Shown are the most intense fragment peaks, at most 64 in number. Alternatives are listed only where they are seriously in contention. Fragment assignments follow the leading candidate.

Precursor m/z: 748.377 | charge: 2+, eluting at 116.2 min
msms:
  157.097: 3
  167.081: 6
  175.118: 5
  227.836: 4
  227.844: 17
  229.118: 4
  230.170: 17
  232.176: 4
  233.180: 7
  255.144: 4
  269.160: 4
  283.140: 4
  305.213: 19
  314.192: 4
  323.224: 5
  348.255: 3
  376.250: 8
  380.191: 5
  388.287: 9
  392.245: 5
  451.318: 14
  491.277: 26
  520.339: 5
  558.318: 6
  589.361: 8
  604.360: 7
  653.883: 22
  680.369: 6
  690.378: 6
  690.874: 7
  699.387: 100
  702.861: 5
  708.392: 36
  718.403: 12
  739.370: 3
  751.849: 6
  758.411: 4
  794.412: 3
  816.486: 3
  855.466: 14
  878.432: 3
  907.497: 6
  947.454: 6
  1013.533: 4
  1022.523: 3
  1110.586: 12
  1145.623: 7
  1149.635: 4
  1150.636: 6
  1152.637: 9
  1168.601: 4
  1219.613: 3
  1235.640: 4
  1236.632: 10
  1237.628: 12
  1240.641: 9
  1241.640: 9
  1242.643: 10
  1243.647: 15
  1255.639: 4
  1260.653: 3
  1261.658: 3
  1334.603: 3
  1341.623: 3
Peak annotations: 451.318 = y(1), 376.250 = b(1), 491.277 = b(2), 604.360 = b(3), 718.403 = b(4), 878.432 = b(5), 520.339 = y(2)-H3PO4, 680.369 = y(3)-H3PO4, 794.412 = y(4)-H3PO4, 907.497 = y(5)-H3PO4, 1022.523 = y(6)-H3PO4, 947.454 = b(6)-H3PO4, 348.255 = a(1), 699.387 = precursor-H3PO4++, 739.370 = precursor-H2O++, 305.213 = cleaved tag
Shortlist:
- [+304.2071]-ADLNC[+57.0215]S[+79.9663]K[+304.2071] (99%)
Calculated mass: 1494.7399 Da | Share of listed intensity explained: 39% | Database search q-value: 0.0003 | Species: Homo sapiens | Order taken from the database: none

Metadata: Sample species: Homo sapiens. Sample conditions: method: TMTpro 18-plex, Orbitrap HCD MS2. The peptides result from digestion with trypsin. Fragmentation type: HCD.